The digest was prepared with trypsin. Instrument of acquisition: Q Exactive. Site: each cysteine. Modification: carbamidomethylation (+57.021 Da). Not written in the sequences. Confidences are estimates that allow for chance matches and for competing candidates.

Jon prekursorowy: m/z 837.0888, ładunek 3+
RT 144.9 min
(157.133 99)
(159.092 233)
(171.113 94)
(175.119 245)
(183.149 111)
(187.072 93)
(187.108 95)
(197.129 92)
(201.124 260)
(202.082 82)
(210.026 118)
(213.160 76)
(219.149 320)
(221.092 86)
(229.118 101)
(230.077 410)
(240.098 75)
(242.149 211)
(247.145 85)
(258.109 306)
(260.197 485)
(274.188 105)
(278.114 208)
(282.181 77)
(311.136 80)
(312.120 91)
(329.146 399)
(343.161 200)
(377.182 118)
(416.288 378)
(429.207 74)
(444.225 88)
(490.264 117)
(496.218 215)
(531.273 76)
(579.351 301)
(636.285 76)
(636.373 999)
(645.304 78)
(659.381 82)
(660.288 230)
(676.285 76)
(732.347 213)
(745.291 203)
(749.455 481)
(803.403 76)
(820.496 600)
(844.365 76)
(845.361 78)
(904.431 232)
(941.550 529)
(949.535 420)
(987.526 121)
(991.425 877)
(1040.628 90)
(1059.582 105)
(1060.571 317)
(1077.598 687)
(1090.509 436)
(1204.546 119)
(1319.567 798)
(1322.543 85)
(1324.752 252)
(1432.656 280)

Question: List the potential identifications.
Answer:
  FVFHGGSGSDVNDIQEAIGYGVIK | high

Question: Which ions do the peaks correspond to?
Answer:
y6	636.373
b10	991.425
b13	1319.567
y10	1077.598
y8	820.496
y2	260.197
y7	749.455
y9	949.535
int(ND)	230.077
int(DVN)	329.146
y4	416.288
a2	219.149
y10-NH3	1060.571
int(QE)	258.109
y5	579.351
b14	1432.656
int(DI-CO)	201.124
b13++	660.288
b10++	496.218
b7	732.347
int(IQ)	242.149
int(GYG)	278.114
int(NDI)	343.161
b12	1204.546
int(GYGV)	377.182
y10-H2O	1059.582
int(DI)	229.118
int(IG)	171.113
int(GY)	221.092
b2	247.145
int(GGS)	202.082
int(VI)	213.160
b4	531.273
int(QE-H2O)	240.098

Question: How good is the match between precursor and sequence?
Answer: Theoretical m/z = 837.0834, thus error = +6.4 ppm.

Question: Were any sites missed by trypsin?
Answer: Missed sites: 0.

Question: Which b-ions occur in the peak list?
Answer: b2, b4, b7, b10, b12, b13 and b14.